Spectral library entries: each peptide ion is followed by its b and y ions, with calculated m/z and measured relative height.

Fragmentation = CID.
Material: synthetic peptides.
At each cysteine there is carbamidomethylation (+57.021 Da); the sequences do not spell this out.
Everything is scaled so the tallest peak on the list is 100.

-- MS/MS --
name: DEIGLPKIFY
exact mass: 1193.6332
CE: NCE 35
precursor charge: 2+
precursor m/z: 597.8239
peak_mz|INTENSITY|Ion
182.08|10|y1
245.08|26|b2
329.15|14|y2
358.16|15|b3
415.18|13|b4
442.23|2|y3
475.79|15|y8++
507.29|8|b9++
528.27|46|b5
570.33|2|y4
667.38|100|y5
753.41|1|b7
780.47|8|y6
837.49|58|y7
866.50|20|b8
950.57|16|y8
1013.57|38|b9

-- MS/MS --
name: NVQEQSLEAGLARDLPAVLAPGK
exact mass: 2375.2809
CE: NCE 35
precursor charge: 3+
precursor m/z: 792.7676
peak_mz|INTENSITY|Ion
301.19|3|y3
342.18|4|b3
372.22|2|y4
376.74|2|y8++
471.22|4|b4
485.31|1|y5
568.84|2|y11++
584.38|2|y6
599.28|2|b5
604.36|5|y12++
655.41|1|y7
660.90|5|y13++
686.31|2|b6
689.41|10|y14++
698.86|5|b13++
724.93|10|y15++
752.47|21|y8
756.38|6|b14++
812.92|4|b15++
846.00|11|y17++
861.44|1|b16++
865.55|2|y9
889.51|24|y18++
896.96|14|b17++
928.44|1|b8
946.50|2|b18++
953.54|27|y19++
980.58|4|y10
999.47|2|b9
1003.04|2|b19++
1018.06|52|y20++
1038.56|3|b20++
1082.09|100|y21++
1136.68|11|y11
1169.58|1|b11

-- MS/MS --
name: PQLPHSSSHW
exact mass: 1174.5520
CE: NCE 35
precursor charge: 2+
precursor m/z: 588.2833
peak_mz|INTENSITY|Ion
205.10|6|y1
226.12|44|b2
287.16|3|b5++
330.68|3|b6++
339.20|36|b3
342.16|10|y2
370.66|3|y6++
419.19|2|y7++
429.19|5|y3
436.26|3|b4
475.73|4|y8++
486.24|51|b9++
516.22|6|y4
539.76|6|y9++
573.31|10|b5
603.25|12|y5
660.35|4|b6
740.31|6|y6
747.38|3|b7
834.41|5|b8
837.36|100|y7
950.45|31|y8
971.47|9|b9

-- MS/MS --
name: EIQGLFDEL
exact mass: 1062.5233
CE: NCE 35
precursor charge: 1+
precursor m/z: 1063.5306
peak_mz|INTENSITY|Ion
371.19|2|b3
376.17|3|y3
428.21|4|b4
523.24|61|y4
541.30|23|b5
636.32|4|y5
688.37|24|b6
693.35|18|y6
803.39|38|b7
821.40|47|y7
932.44|100|b8
934.49|1|y8

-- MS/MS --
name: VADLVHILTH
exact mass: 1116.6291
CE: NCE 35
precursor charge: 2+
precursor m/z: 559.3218
peak_mz|INTENSITY|Ion
171.11|4|b2
257.12|14|y2
286.14|33|b3
310.68|5|y5++
360.21|2|y6++
370.21|19|y3
399.22|34|b4
416.76|14|y7++
474.27|75|y8++
481.79|4|b9++
483.29|23|y4
498.29|21|b5
509.79|34|y9++
620.35|100|y5
635.35|17|b6
719.42|48|y6
748.44|19|b7
832.50|13|y7
861.52|20|b8
947.53|24|y8
962.57|28|b9
1018.57|3|y9

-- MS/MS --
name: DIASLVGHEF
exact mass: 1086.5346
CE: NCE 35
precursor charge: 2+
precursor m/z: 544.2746
peak_mz|INTENSITY|Ion
166.09|6|y1
229.12|31|b2
295.13|4|y2
300.16|17|b3
351.18|2|y6++
387.19|13|b4
397.21|1|b8++
430.22|14|y8++
432.19|13|y3
461.74|18|b9++
486.76|2|y9++
489.21|100|y4
500.27|28|b5
588.28|80|y5
599.34|62|b6
656.36|7|b7
701.36|22|y6
788.39|45|y7
793.42|12|b8
859.43|74|y8
922.46|21|b9

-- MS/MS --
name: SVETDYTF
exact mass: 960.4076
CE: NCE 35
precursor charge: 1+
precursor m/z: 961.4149
peak_mz|INTENSITY|Ion
316.15|2|b3
417.20|3|b4
430.20|3|y3
532.22|13|b5
646.27|11|y5
695.29|66|b6
775.31|18|y6
796.34|100|b7
874.38|7|y7

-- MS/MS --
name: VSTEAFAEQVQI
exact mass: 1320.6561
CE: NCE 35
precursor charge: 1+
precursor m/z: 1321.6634
peak_mz|INTENSITY|Ion
616.33|1|y5
635.30|2|b6
687.37|4|y6
706.34|3|b7
834.44|10|y7
835.38|8|b8
905.47|5|y8
963.44|36|b9
1034.52|10|y9
1062.51|100|b10
1135.56|6|y10
1190.57|42|b11

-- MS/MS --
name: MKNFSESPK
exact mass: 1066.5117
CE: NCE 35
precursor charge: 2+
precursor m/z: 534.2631
peak_mz|INTENSITY|Ion
244.17|4|y2
260.14|15|b2
331.20|13|y3
374.19|7|b3
460.24|5|y4
468.74|19|y8++
521.25|4|b4
547.27|12|y5
608.29|2|b5
694.34|21|y6
737.33|11|b6
808.38|100|y7
824.36|5|b7
921.41|3|b8
936.48|8|y8

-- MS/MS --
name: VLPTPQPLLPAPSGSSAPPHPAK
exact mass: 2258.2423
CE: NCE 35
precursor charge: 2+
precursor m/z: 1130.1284
peak_mz|INTENSITY|Ion
549.31|5|y5
636.37|3|b6
646.37|10|y6
707.38|1|y15++
717.40|2|y7
804.44|1|y8
812.45|11|y17++
846.51|4|b8
891.47|1|y9
925.00|45|y19++
948.49|1|y10
959.59|22|b9
973.03|2|b20++
975.53|2|y20++
1024.05|100|y21++
1056.65|2|b10
1080.59|5|y22++
1132.57|1|y12
1203.61|2|y13
1300.66|66|y14
1413.75|7|y15
1526.83|1|y16
1613.89|4|b17
1623.89|17|y17
1849.00|4|y19
1945.05|1|b20

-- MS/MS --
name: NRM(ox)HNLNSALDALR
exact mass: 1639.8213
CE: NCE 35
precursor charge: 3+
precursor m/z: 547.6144
peak_mz|INTENSITY|Ion
175.12|9|y1
271.15|4|b2
278.13|7|b4++
288.20|7|y2
294.18|18|y5++
329.70|2|y6++
335.15|100|b5++
359.24|56|y3
373.21|4|y7++
391.69|93|b6++
418.19|31|b3
430.24|7|y8++
448.71|80|b7++
474.27|60|y4
486.78|9|y9++
492.23|51|b8++
527.75|29|b9++
555.25|20|b4
584.29|20|b10++
587.35|73|y5
612.33|38|y11++
641.80|36|b11++
658.39|49|y6
669.29|9|b5
677.32|11|b12++
685.85|7|y12++
733.86|11|b13++
745.42|73|y7
763.90|4|y13++
782.37|18|b6
859.46|89|y8
896.42|2|b7
972.55|16|y9
1086.59|2|y10